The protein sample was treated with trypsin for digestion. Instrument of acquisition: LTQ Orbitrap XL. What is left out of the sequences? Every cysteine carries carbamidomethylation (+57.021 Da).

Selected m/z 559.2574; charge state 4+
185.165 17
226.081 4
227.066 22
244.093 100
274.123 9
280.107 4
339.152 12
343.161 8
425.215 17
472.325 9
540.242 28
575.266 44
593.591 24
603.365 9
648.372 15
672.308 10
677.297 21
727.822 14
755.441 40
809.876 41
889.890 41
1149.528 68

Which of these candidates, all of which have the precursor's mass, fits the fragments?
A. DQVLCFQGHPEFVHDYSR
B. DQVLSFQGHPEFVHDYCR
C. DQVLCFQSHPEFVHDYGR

Answer: A, DQVLCFQGHPEFVHDYSR.

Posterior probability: 99%
Identified fragments:
b2-H2O	226.081
b2-NH3	227.066
b2	244.093
internal LC	274.123
y5²⁺	339.152
b3	343.161
y3	425.215
y4	540.242
y9²⁺	575.266
y14³⁺	593.591
y11²⁺	672.308
y5	677.297
y12-NH3²⁺	727.822
y13²⁺	809.876
y14²⁺	889.890
y9	1149.528